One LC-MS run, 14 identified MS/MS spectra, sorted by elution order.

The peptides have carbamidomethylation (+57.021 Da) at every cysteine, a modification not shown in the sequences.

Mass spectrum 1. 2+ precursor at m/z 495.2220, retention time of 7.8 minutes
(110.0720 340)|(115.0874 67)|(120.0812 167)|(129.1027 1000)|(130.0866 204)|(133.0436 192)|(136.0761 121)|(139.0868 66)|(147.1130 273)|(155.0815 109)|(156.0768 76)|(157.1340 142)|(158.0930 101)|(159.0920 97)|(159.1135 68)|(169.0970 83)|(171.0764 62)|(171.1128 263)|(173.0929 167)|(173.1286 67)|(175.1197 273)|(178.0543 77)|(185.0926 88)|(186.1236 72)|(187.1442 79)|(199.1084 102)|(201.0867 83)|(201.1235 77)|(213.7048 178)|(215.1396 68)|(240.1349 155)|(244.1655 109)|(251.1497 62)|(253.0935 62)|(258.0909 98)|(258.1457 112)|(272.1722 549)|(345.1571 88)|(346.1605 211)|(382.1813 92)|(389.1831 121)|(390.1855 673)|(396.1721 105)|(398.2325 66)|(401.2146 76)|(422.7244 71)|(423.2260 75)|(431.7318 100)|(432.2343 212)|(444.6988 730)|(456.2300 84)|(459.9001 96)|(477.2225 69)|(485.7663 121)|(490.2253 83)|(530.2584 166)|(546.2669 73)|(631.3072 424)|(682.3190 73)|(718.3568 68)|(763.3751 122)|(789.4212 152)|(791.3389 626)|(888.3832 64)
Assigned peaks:
* 175.1197 = y1
* 272.1722 = y2
* 401.2146 = y3
* 530.2584 = y4
* 631.3072 = y5
* 791.3389 = y6
* 396.1721 = y6(2+)
* 888.3832 = y7
* 444.6988 = y7(2+)
* 199.1084 = b2
* 158.0930 = y1-NH3
* 171.1128 = a2
* 133.0436 = imm. C(cam)
Best hit: TPCTEEPR, 0.99
PTMs: only the fixed ones
Precursor error: +1.1 ppm
Protein: Palmitoyltransferase ZDHHC6 (zdhhc6, E7F6D7)
Species: Danio rerio
Order taken from the database: none

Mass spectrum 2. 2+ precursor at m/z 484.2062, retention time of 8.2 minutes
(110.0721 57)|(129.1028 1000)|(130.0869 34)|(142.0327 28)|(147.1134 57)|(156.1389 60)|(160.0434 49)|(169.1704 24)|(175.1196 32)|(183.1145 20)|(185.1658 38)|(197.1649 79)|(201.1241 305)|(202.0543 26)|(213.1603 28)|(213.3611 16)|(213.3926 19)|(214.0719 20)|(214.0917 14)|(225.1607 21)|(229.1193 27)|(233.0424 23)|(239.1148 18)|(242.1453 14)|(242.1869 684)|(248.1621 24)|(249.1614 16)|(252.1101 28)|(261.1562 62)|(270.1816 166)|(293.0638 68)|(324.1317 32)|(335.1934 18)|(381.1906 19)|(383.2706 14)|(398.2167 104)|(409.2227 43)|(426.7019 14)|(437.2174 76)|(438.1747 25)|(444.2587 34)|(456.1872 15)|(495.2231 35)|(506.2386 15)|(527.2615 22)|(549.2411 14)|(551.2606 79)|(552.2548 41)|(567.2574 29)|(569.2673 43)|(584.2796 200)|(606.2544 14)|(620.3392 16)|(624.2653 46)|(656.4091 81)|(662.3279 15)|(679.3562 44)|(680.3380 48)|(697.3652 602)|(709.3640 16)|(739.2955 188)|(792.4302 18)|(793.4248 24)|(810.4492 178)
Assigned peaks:
* 147.1134 = y1
* 248.1621 = y2
* 335.1934 = y3
* 495.2231 = y4
* 624.2653 = y5
* 739.2955 = y6
* 229.1193 = b2
* 129.1028 = y1-H2O
* 130.0869 = y1-NH3
* 606.2544 = y5-H2O
* 201.1241 = a2
Best hit: DLDECSTK, 0.90
PTMs: only the fixed ones
Precursor error: +1.5 ppm
Order taken from the database: D1-L2

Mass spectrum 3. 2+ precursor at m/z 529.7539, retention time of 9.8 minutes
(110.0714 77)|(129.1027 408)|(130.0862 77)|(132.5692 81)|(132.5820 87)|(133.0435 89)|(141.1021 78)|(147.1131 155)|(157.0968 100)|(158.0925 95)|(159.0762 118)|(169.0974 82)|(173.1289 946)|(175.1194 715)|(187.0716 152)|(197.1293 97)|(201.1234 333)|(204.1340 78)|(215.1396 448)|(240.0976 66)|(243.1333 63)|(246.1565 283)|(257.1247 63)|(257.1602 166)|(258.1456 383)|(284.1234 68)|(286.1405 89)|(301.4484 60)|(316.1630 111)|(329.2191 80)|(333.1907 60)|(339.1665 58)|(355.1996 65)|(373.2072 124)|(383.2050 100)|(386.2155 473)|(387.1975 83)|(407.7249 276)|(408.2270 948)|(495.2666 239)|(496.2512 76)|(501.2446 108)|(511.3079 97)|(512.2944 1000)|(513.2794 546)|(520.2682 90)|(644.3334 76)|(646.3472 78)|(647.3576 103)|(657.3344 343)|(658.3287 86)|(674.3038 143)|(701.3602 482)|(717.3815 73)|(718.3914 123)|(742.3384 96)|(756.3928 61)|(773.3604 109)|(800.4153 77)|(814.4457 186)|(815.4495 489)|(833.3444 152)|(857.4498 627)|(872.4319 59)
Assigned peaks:
* 147.1131 = y1
* 373.2072 = y3
* 674.3038 = y6
* 773.3604 = y7
* 872.4319 = y8
* 501.2446 = y9(2+)
* 187.0716 = b2
* 286.1405 = b3
* 129.1027 = y1-H2O
* 130.0862 = y1-NH3
* 355.1996 = y3-H2O
* 159.0762 = a2
* 258.1456 = a3
Best hit: GEVVEGDPEK, 0.90
PTMs: none
Precursor error: +0.5 ppm
Protein: Mitochondrial import inner membrane translocase subunit TIM44 (timm44, Q5BLH8)
Species: Danio rerio
Order taken from the database: E5-D7, P8-E9

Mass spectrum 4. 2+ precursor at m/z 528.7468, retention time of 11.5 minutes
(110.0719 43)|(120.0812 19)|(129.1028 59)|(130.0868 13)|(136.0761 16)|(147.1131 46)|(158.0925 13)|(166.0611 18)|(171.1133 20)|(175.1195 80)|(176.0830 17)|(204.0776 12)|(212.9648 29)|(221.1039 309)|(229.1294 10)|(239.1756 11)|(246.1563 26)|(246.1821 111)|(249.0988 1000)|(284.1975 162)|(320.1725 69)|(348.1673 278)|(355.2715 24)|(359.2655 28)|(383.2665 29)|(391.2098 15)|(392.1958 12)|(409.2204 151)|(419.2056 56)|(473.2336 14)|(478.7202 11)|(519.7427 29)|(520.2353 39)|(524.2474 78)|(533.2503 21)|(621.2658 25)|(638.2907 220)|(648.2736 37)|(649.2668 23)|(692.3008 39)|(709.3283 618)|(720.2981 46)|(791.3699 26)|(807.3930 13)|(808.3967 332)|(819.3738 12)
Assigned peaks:
* 175.1195 = y1
* 246.1563 = y2
* 409.2204 = y3
* 524.2474 = y4
* 638.2907 = y5
* 709.3283 = y6
* 808.3967 = y7
* 473.2336 = y8(2+)
* 249.0988 = b2
* 348.1673 = b3
* 419.2056 = b4
* 533.2503 = b5
* 648.2736 = b6
* 158.0925 = y1-NH3
* 229.1294 = y2-NH3
* 391.2098 = y3-H2O
* 392.1958 = y3-NH3
* 621.2658 = y5-NH3
* 692.3008 = y6-NH3
* 791.3699 = y7-NH3
* 221.1039 = a2
* 320.1725 = a3
* 519.7427 = parent-H2O(2+)
* 520.2353 = parent-NH3(2+)
* 171.1133 = int. VA
* 110.0719 = imm. H
* 136.0761 = imm. Y
Best hit: [Gln->pyro-Glu]-QHVANDYAR, 0.99
PTMs: cyclisation to pyroglutamate on the N-terminus
Precursor error: +0.6 ppm
Protein: Alpha-mannosidase (man2b1, A0A8M2BH83)
Species: Danio rerio
Order taken from the database: none

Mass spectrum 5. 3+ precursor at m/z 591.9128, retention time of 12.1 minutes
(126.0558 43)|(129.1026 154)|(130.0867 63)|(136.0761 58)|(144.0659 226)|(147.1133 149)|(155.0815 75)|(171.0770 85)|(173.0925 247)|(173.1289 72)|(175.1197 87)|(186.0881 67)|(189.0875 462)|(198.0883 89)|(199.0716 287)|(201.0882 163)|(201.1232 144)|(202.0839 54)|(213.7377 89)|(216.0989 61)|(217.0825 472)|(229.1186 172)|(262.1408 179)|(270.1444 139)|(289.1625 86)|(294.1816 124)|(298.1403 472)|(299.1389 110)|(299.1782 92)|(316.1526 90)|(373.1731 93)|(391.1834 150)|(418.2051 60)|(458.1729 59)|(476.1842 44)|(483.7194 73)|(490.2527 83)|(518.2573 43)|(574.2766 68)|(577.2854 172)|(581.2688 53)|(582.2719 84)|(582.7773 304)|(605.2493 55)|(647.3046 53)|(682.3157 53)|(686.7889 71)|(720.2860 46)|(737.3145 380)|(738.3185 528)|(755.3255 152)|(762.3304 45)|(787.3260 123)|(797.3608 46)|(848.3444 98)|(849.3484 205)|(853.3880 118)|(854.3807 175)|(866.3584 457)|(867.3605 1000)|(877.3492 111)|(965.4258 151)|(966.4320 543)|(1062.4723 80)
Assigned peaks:
* 175.1197 = y1
* 518.2573 = y4
* 647.3046 = y5
* 762.3304 = y6
* 877.3492 = y7
* 1062.4723 = y9
* 605.2493 = y10(2+)
* 686.7889 = y11(2+)
* 787.3260 = y13(2+)
* 201.0882 = b2
* 755.3255 = y13-CH4SO(2+)
* 173.0925 = a2
* 136.0761 = imm. Y
Best hit: AESNYM[Oxidation]GKDDEDLDR, 0.90
PTMs: oxidation on M6
Precursor error: +0.4 ppm
Protein: Tetraspanin (tspan6, Q7SXT2)
Species: Danio rerio
Order taken from the database: A1-E2, S3-N4, G7-K8, D12-D14
Probably mixed in: DTVECSVEDK, 2+, precursor 591.25. Ions: y1 147.1133, b2 217.0825, y2 262.1408, b3 316.1526, y3 391.1834, y4 490.2527, y5 577.2854, y6 737.3145, y7 866.3584, y8 965.4258

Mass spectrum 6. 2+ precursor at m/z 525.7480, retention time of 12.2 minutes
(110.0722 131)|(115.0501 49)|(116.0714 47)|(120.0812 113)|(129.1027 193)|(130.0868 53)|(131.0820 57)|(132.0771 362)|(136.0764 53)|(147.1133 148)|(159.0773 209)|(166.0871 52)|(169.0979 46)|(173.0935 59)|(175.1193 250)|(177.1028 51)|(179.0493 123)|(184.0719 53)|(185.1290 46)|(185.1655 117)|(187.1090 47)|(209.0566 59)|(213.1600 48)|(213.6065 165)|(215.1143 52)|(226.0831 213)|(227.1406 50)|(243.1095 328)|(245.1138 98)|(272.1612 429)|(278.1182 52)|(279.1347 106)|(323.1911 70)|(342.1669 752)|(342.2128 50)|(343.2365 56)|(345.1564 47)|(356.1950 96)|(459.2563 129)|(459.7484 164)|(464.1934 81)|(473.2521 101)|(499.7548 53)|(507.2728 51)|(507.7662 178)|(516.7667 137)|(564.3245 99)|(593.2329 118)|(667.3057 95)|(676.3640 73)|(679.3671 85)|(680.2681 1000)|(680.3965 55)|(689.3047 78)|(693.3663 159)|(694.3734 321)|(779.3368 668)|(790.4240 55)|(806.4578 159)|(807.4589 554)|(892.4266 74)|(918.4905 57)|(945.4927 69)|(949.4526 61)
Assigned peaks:
* 175.1193 = y1
* 464.1934 = y3
* 593.2329 = y4
* 680.2681 = y5
* 779.3368 = y6
* 892.4266 = y7
* 159.0773 = b2
* 272.1612 = b3
* 131.0820 = a2
Best hit: TGLVSECER, 0.99
PTMs: only the fixed ones
Precursor error: +0.3 ppm
Protein: Transporter (slc6a19a.1, Q1RLZ0)
Species: Danio rerio
Order taken from the database: T1-G2, C7-E8
Probably mixed in: NQLENFRK, 2+, precursor 524.78. Ions: y1 147.1133, b2 243.1095, b3 356.1950, y4 564.3245, y5 693.3663, y6 806.4578

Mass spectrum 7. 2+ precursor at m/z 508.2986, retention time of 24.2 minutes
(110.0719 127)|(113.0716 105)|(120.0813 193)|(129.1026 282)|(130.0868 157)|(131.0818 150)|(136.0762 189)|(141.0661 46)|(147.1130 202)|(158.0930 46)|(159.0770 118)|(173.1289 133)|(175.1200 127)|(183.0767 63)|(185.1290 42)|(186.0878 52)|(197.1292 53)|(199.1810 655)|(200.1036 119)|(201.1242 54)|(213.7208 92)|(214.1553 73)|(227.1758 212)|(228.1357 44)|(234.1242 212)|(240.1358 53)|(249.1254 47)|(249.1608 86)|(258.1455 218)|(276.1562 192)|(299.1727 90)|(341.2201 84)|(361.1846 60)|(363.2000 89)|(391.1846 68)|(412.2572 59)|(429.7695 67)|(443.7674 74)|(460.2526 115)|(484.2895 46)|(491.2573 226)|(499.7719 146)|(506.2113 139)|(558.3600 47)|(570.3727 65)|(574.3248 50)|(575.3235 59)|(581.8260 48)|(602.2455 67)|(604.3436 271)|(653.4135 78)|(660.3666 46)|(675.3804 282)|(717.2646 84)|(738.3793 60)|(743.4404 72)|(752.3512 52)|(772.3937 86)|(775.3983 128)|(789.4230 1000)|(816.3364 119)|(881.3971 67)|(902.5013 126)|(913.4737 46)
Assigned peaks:
* 175.1200 = y1
* 363.2000 = y3
* 491.2573 = y4
* 604.3436 = y5
* 675.3804 = y6
* 789.4230 = y7
* 902.5013 = y8
* 227.1758 = b2
* 341.2201 = b3
* 412.2572 = b4
* 158.0930 = y1-NH3
* 772.3937 = y7-NH3
* 199.1810 = a2
* 299.1727 = int. LNA
Best hit: LLNALQTSR, 0.99
PTMs: none
Precursor error: +0.4 ppm
Protein: Aminopeptidase (anpepb.1, A4FUN4)
Species: Danio rerio
Order taken from the database: T7-S8

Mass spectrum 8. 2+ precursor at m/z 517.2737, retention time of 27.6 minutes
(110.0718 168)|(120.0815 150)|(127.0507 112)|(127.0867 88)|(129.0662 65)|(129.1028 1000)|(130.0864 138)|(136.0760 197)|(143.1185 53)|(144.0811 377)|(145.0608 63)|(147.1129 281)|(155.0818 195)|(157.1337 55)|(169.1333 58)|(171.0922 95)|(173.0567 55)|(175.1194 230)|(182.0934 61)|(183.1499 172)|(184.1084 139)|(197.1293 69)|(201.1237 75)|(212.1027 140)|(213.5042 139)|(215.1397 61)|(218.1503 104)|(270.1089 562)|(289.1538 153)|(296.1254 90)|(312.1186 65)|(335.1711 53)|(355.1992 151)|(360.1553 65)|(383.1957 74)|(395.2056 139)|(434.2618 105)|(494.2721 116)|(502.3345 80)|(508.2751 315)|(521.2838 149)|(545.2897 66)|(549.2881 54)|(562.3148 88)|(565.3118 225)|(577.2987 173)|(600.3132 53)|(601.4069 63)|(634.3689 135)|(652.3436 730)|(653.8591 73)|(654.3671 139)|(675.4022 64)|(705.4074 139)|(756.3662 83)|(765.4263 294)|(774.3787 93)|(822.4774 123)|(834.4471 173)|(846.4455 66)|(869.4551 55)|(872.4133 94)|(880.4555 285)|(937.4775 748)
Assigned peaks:
* 175.1194 = y1
* 521.2838 = y4
* 634.3689 = y5
* 705.4074 = y6
* 834.4471 = y7
* 182.0934 = b2-H2O
* 312.1186 = b3-NH3
* 508.2751 = parent-H2O(2+)
* 120.0815 = imm. F
Best hit: QAEALAQFR, 0.90
PTMs: none
Precursor error: -2.3 ppm
Protein: SEC14-like lipid-binding 8 (sec14l8, A2BIR0)
Species: Danio rerio
Order taken from the database: Q1-A2, A6-F8

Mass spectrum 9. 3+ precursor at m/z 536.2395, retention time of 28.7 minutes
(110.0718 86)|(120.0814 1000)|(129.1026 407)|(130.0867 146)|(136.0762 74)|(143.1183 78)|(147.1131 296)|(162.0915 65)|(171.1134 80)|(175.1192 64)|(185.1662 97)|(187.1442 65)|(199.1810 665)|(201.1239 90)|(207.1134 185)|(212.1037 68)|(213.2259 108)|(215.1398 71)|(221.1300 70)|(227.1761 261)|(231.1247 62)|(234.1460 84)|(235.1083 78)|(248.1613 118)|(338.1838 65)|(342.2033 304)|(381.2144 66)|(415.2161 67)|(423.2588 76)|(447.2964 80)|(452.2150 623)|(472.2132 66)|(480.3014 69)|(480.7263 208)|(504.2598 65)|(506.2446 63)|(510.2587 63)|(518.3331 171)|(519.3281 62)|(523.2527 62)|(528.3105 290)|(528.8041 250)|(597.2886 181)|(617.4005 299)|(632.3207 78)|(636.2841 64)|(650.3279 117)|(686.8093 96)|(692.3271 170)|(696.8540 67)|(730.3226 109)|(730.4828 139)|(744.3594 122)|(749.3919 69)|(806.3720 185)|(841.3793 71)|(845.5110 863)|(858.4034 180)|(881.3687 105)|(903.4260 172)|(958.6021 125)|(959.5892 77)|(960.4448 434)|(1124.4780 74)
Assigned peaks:
* 147.1131 = y1
* 523.2527 = y4
* 881.3687 = y7
* 1124.4780 = y9
* 636.2841 = y10(2+)
* 686.8093 = y11(2+)
* 730.3226 = y12(2+)
* 235.1083 = b2
* 841.3793 = b7
* 129.1026 = y1-H2O
* 130.0867 = y1-NH3
* 207.1134 = a2
* 120.0814 = imm. F
Best hit: FSTFDKDQDNFDK, 0.99
PTMs: none
Precursor error: +1.2 ppm
Order taken from the database: D5-K6, Q8-D9, N10-D12
Probably mixed in: LLDIVAATKK, 2+, precursor 536.34. Ions: b2 227.1761, b3 342.2033, y4 447.2964, y5 518.3331, y6 617.4005, y7 730.4828, y8 845.5110, y9 958.6021

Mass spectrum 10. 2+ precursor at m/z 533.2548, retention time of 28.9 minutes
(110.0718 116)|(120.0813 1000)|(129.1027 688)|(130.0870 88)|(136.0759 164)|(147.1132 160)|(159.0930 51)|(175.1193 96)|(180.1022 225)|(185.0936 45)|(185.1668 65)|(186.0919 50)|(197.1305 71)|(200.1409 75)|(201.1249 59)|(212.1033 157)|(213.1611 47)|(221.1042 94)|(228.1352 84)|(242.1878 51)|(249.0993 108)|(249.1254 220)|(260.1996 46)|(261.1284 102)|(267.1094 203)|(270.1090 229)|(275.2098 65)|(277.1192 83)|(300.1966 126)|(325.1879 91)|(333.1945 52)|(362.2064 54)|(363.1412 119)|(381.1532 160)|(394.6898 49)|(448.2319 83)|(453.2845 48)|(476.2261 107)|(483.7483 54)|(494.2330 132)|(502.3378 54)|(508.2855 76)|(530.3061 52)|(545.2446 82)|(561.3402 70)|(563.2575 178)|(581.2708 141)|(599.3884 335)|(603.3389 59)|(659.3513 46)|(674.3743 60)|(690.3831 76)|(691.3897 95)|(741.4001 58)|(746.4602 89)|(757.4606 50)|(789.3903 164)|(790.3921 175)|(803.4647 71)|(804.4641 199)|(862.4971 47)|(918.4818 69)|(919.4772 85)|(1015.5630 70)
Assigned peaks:
* 147.1132 = y1
* 333.1945 = y2
* 789.3903 = y8
* 277.1192 = b2
* 129.1027 = y1-H2O
* 130.0870 = y1-NH3
* 249.1254 = a2
* 120.0813 = imm. F
* 159.0930 = imm. W
Best hit: FEDAAGAAWK, 0.90
PTMs: none
Precursor error: +2.2 ppm
Protein: N(4)-(Beta-N-acetylglucosaminyl)-L-asparaginase (aga, A8KC00)
Species: Danio rerio
Order taken from the database: F1-E2, D3-A8

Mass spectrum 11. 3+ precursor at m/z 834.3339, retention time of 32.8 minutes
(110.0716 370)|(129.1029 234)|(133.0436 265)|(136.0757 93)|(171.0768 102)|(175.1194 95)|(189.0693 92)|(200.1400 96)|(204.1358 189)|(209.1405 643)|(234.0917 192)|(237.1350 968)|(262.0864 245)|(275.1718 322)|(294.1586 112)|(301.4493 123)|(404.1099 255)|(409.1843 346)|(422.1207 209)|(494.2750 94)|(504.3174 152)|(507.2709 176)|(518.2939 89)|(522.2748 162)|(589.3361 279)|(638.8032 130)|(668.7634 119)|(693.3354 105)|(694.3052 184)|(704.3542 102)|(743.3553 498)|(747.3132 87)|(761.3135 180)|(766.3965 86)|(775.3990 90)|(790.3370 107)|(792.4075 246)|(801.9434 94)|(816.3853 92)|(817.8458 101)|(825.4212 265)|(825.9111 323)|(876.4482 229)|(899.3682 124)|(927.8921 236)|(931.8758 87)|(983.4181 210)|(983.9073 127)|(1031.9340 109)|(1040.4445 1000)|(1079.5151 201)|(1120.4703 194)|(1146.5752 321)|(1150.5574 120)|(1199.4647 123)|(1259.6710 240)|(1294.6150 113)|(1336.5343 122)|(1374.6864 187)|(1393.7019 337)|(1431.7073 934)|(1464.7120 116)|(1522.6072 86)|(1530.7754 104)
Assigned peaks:
* 175.1194 = y1
* 507.2709 = y4
* 1199.4647 = y9
* 1336.5343 = y10
* 668.7634 = y10(2+)
* 761.3135 = y12(2+)
* 817.8458 = y13(2+)
* 899.3682 = y14(2+)
* 927.8921 = y15(2+)
* 1040.4445 = y17(2+)
* 1120.4703 = y18(2+)
* 747.3132 = y18(3+)
* 262.0864 = b2
* 422.1207 = b3
* 983.4181 = y16-NH3(2+)
* 1031.9340 = y17-NH3(2+)
* 404.1099 = b3-H2O
* 133.0436 = a1
* 234.0917 = a2
* 110.0716 = imm. H
* 136.0757 = imm. Y
Best hit: CTCPQGYLGQHCEQCDQGFR, 0.99
PTMs: only the fixed ones
Precursor error: +0.9 ppm
Protein: Laminin subunit gamma-1 (lamc1, Q1LVF0)
Species: Danio rerio
Order taken from the database: C1-T2, P4-Q5, G9-Q10, C12-D16, Q17-F19

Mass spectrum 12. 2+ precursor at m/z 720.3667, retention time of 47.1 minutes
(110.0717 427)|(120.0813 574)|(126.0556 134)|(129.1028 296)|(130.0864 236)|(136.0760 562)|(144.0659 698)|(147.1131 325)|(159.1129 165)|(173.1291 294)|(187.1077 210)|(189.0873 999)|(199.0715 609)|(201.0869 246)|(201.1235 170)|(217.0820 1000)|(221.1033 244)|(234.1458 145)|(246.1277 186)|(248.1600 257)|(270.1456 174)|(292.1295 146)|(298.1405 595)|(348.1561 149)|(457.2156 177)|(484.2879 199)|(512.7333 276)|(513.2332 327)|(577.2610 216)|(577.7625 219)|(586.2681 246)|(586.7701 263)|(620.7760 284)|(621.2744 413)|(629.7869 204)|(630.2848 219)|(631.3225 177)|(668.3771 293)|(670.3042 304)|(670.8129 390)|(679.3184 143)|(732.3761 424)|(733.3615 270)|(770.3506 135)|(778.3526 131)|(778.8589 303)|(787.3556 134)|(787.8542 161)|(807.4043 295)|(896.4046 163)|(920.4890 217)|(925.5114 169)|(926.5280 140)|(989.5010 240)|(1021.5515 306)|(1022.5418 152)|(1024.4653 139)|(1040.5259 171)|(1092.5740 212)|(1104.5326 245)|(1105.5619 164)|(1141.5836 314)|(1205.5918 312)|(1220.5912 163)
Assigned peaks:
* 147.1131 = y1
* 807.4043 = y6
* 920.4890 = y7
* 1021.5515 = y8
* 1092.5740 = y9
* 201.0869 = b2
* 348.1561 = b3
* 129.1028 = y1-H2O
* 130.0864 = y1-NH3
* 120.0813 = imm. F
Best hit: EAFATIFDQNRK, 0.90
PTMs: none
Precursor error: -1.1 ppm
Order taken from the database: E1-A2, F7-R11
Probably mixed in: DTVSSGNHIHYQFSVTDGSLTM[Oxidation]HVTK, 4+, precursor 720.09. Ions: b2 217.0820, y2 248.1600, y4 484.2879, y5 631.3225, y9 989.5010, y10 1104.5326

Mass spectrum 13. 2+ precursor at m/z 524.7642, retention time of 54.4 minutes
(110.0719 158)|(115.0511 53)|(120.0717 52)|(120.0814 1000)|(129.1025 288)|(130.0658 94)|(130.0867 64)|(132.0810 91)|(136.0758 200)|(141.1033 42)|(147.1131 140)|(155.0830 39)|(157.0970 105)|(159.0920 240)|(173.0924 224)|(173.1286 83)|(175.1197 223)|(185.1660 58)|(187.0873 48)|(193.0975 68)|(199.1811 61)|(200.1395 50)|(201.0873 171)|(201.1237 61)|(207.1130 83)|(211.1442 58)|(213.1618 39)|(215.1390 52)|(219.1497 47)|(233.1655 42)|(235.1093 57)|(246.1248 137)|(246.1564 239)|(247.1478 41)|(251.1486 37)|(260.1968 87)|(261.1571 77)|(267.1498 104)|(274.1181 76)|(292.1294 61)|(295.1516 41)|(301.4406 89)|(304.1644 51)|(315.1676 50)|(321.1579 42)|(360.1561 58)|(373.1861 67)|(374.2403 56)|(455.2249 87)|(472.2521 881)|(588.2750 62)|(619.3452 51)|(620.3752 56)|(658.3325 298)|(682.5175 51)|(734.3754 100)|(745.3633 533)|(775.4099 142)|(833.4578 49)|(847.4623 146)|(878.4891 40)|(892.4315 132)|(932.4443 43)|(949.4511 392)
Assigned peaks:
* 175.1197 = y1
* 246.1564 = y2
* 472.2521 = y4
* 658.3325 = y5
* 745.3633 = y6
* 373.1861 = y6(2+)
* 892.4315 = y7
* 949.4511 = y8
* 157.0970 = b2
* 304.1644 = b3
* 455.2249 = y4-NH3
* 321.1579 = y5-NH3(2+)
* 129.1025 = a2
* 173.0924 = int. EA-CO
* 201.0873 = int. EA
* 207.1130 = int. FS-CO
* 235.1093 = int. FS
* 246.1248 = int. SW-CO
* 274.1181 = int. SW
* 292.1294 = int. GFS
* 120.0814 = imm. F
* 159.0920 = imm. W
Best hit: VGFSWPEAR, 0.99
PTMs: none
Precursor error: +0.1 ppm
Protein: C-type mannose receptor 2 isoform X1 (LOC100537272, A0AC58IBQ2)
Species: Danio rerio
Order taken from the database: P6-E7

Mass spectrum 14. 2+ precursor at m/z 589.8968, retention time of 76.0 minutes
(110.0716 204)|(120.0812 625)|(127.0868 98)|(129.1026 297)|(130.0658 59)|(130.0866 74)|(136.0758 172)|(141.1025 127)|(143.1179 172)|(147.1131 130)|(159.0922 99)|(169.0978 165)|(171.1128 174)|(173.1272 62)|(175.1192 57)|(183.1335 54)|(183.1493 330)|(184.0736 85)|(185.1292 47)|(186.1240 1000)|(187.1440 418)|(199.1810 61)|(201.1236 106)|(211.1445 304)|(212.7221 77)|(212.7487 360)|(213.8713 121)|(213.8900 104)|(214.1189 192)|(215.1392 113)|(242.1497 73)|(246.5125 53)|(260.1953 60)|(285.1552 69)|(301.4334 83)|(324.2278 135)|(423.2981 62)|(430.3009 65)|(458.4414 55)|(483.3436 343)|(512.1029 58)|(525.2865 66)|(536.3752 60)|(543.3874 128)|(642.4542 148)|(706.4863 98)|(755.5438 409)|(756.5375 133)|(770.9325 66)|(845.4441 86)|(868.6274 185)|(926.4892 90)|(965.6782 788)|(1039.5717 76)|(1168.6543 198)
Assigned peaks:
* 147.1131 = y1
* 260.1953 = y2
* 430.3009 = y4
* 543.3874 = y5
* 642.4542 = y6
* 755.5438 = y7
* 868.6274 = y8
* 965.6782 = y9
* 483.3436 = y9(2+)
* 214.1189 = b2
* 129.1026 = y1-H2O
* 130.0866 = y1-NH3
* 186.1240 = a2
* 324.2278 = int. PLL
* 423.2981 = int. VPLL
Best hit: NVPLLVLLGLK, 0.99
PTMs: none
Precursor error: -0.7 ppm
Protein: Diacylglycerol kinase (dgkaa, A0A2R8Q6S0)
Species: Danio rerio
Order taken from the database: N1-V2, L8-G9

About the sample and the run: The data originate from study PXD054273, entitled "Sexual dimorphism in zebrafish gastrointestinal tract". In terms of species, the sample is from Danio rerio. Label-free proteomics of the zebrafish gastrointestinal tract to identify proteins underlying sexual dimorphism in digestion, absorption and drug metabolism. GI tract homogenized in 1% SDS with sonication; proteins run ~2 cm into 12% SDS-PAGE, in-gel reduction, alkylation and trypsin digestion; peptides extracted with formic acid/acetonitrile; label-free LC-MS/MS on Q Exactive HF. Sample details: material: gastrointestinal tract. The proteins had been digested by trypsin. How were the spectra acquired? On Q Exactive HF, using HCD.